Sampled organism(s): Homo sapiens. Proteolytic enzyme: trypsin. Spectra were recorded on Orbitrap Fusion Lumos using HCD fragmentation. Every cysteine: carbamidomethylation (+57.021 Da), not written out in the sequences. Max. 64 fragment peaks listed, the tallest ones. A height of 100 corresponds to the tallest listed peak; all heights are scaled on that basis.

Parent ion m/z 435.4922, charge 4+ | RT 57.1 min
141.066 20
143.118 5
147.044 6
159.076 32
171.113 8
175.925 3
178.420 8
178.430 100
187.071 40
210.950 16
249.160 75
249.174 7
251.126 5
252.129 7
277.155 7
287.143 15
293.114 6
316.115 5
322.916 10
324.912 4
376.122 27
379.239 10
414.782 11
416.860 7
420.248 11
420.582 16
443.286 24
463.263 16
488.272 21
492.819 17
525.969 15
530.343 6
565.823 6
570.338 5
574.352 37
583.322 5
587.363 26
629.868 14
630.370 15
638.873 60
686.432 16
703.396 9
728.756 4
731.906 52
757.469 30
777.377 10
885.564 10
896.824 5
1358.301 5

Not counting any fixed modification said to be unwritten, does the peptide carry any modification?
No.

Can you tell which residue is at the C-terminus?
Lysine, symbol K.

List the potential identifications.
YLGEEYVKAVGNLRK (prob. 99%)

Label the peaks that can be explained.
ion	m/z
LG-CO internal	143.118
GE-CO internal	159.076
LG internal	171.113
GE internal	187.071
a2	249.160
b2	277.155
EY internal	293.114
GEE internal	316.115
y7²⁺	379.239
y8²⁺	443.286
y13³⁺	488.272
y9²⁺	492.819
y14³⁺	525.969
y4	530.343
y5-NH3	570.338
y10²⁺	574.352
y5	587.363
y11-H2O²⁺	629.868
y11-H2O²⁺ 13C	630.370
y11²⁺	638.873
y6	686.432
y12²⁺	703.396
y13²⁺	731.906
y7	757.469
y8	885.564

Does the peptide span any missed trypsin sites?
2 missed, following K8 and R14.